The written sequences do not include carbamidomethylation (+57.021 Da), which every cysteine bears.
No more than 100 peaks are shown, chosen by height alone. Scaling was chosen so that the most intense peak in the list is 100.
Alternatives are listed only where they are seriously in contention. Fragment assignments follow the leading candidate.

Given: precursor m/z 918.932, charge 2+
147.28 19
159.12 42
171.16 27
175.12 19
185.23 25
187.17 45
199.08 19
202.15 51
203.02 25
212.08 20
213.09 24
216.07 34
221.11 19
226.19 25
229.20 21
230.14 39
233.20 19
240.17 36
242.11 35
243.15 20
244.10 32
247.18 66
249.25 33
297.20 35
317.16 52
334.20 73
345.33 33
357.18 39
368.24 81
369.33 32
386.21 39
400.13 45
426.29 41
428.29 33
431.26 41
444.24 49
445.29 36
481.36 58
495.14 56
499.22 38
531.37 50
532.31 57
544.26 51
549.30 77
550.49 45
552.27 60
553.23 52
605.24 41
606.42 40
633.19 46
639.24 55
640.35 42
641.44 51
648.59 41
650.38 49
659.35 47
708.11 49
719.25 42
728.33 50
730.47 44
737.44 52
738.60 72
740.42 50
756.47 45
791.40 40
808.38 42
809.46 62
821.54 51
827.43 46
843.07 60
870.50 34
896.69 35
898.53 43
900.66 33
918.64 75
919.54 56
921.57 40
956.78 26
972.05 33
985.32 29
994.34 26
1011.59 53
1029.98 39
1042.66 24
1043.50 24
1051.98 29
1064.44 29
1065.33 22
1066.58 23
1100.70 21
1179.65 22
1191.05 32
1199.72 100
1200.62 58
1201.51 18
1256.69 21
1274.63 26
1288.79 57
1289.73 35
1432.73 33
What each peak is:
247.18	y2 +NN
334.20	y3 +S
650.38	y7
737.44	y8 +S
808.38	y9 +A
921.57	y10 +I
187.17	b2 +SV
1100.70	b13
1432.73	b17
229.20	y2-18
756.47	b9-18
898.53	b11-18
1011.59	b12-18
159.12	a2
549.30	y6 or b6
1288.79	y15 or b15
First choice: SVSTSSPAGAAIASTSGASNN (confidence 99%)
Modifications: none
Formula: C72H121N23O33
Share of listed intensity explained: 19%
Cleavages seen: 8 of 20
From protein: Serine/threonine-protein kinase tousled-like 2 (TLK2, Q86UE8)
Residues: 748-768
Measured neutral mass: 1835.849 Da
Termini: one end was not made by the enzyme
Residues whose order the peaks leave open: S1-V2, S3-A11, T15-G17

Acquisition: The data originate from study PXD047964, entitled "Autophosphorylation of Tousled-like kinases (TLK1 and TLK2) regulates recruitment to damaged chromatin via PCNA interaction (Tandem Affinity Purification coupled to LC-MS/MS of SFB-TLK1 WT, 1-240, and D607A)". Sample organism: Homo sapiens. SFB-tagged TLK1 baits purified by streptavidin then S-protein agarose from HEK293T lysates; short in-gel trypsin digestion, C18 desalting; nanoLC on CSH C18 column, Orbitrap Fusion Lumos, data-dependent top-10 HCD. Sample conditions: strain: HEK293T; material: cells; treatment: tandem affinity purification with SFB-TLK1 bait; extract: streptavidin and S-protein affinity purified complexes. Proteolytic enzyme: trypsin. Source instrument: Orbitrap Fusion Lumos. Fragments were measured at unit resolution, so match them within 0.5 m/z.